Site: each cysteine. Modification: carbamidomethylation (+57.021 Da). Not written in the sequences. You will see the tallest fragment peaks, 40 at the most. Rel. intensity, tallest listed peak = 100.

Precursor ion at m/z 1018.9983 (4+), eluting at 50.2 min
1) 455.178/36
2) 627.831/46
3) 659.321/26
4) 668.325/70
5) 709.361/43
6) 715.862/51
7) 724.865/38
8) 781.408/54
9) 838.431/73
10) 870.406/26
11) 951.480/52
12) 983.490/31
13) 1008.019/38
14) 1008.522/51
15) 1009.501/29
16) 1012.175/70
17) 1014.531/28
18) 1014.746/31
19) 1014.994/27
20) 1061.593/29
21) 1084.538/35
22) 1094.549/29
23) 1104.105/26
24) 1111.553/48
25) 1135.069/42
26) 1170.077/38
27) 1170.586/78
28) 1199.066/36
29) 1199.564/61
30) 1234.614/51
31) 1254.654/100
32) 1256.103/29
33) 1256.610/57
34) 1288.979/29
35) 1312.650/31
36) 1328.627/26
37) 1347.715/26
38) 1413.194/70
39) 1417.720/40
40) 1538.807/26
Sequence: HAEGQLSFIQHSLINPEIFCFADYPCHTVATDILK with an M+1 precursor 90%
Formula: C184H275N47O54S2
From protein: CCR4-NOT transcription complex subunit 1 (CNOT1, A5YKK6)
Residues: 401-435
Order taken from the database: H1-F8, H11-S12, P16-E17, F19-D23, P25-K35
Annotated peaks: int(FCF) (455.18) | y11^2 (627.83) | b12-H2O^2 (659.32) | b12^2 (668.33) | y12^2 (709.36) | b13-H2O^2 (715.86) | b13^2 (724.87) | b14^2 (781.41) | b15^2 (838.43) | b8 (870.41) | b17^2 (951.48) | b9 (983.49) | b18^2 (1008.02) | b18^2 M+1 (1008.52) | b10 (1111.55) | y20^2 (1199.07) | y20^2 M+1 (1199.56) | y11 (1254.65) | y21^2 (1256.10) | y21^2 M+1 (1256.61) | y12 (1417.72)

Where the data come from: Taxon: Homo sapiens. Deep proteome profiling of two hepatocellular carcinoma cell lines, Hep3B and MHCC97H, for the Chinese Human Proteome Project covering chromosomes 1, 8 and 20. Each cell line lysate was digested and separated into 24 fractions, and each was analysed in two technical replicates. Sample details: run type: fraction series; strain: Hep3B; material: cells; health: hepatocellular carcinoma; method: Q Exactive, data-dependent LC-MS/MS; fraction: fraction 16. Fragmentation was carried out by HCD.